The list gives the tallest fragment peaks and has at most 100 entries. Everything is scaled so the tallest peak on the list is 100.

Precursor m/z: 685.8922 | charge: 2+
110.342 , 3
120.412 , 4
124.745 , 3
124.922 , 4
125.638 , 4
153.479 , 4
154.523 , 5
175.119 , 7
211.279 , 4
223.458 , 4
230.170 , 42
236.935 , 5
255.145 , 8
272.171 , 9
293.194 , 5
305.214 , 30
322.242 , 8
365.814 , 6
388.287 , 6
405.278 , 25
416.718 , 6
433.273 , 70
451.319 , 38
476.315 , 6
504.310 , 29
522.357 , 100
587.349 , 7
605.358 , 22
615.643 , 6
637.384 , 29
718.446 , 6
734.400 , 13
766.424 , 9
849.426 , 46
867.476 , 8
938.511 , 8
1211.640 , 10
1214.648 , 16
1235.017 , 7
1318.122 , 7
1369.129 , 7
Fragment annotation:
305.214 → tag ion
405.278 → a1
433.273 → b1
451.319 → y1
476.315 → a2
504.310 → b2
522.357 → y2
587.349 → b3-18
605.358 → b3
637.384 → y3
734.400 → b4
766.424 → y4
849.426 → b5
867.476 → y5
938.511 → y6
Sequences that fit:
1. (+304.21)-QATEDAK(+304.21) (prob. 99%)
Molecular formula: C46[13C]14H101N11[15N]4O20 | Calculated monoisotopic mass: 1369.7698 Da | Matched intensity: 69% | Cleavages seen: 6 of 6 | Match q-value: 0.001 | Specificity: one end was not made by the enzyme | Stretches of unproven order: none

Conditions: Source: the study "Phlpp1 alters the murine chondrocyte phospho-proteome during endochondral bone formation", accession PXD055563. The sample originates from Mus musculus. The sample: material: chondrocytes; extract: total protein (unenriched); fraction: 08. Digestion enzyme: trypsin. Instrument = Orbitrap Fusion Lumos.